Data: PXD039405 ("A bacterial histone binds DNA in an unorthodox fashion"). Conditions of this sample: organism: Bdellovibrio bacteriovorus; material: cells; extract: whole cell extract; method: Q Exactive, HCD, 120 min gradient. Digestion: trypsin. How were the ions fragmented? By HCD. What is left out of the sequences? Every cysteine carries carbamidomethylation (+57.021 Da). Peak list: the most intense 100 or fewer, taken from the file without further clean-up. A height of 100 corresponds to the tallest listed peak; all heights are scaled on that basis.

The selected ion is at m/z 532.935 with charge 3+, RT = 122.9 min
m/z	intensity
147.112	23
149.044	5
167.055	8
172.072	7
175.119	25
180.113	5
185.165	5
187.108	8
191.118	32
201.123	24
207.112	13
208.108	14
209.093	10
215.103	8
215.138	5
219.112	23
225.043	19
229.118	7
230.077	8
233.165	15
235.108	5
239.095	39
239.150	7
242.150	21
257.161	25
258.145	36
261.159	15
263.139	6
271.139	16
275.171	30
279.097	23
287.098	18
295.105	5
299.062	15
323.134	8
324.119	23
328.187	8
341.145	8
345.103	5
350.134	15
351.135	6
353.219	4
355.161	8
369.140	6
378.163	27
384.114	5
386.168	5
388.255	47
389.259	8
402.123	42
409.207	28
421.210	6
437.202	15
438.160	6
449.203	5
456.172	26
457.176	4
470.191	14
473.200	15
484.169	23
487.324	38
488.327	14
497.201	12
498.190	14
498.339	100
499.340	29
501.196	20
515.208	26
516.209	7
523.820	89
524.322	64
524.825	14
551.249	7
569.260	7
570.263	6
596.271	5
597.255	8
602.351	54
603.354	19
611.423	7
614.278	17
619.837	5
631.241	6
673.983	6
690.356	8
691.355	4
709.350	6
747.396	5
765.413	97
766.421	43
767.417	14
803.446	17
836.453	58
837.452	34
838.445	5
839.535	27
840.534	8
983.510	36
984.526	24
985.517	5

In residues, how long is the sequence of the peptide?
Residues: 14.

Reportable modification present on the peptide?
Modifications to report: none.

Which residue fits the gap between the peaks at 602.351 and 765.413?
Taking the difference yields 163.062, in agreement with tyrosine (Y), residue mass 163.063.

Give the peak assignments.
147.112 is y1, 201.123 is a2, 229.118 is b2, 257.161 is y2-H2O, 258.145 is y2-NH3, 271.139 is int. NGV, 275.171 is y2, 287.098 is int. DNG, 328.187 is int. DVL, 345.103 is int. DDN, 350.134 is int. AYD, 351.135 is int. AYD+i, 378.163 is int. YDV, 386.168 is int. DNGV, 388.255 is y3, 389.259 is y3+i, 402.123 is int. DDNG, 449.203 is int. AYDV, 487.324 is y4, 488.327 is y4+i, 497.201 is b5-H2O, 515.208 is b5, 516.209 is b5+i, 596.271 is b6-H2O, 597.255 is b6-NH3, 602.351 is y5, 603.354 is y5+i, 614.278 is b6, 747.396 is y6-H2O, 765.413 is y6, 766.421 is y6+i, 767.417 is y6+2i, 836.453 is y7, 837.452 is y7+i

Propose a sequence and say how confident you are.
{"IDDNGVFAYDVLQK": 0.99}
Probably mixed in: QPDLIPLLR (2+), giving 175.119 is y1, 341.145 is b3, 498.339 is y4, 611.423 is y5, 839.535 is y7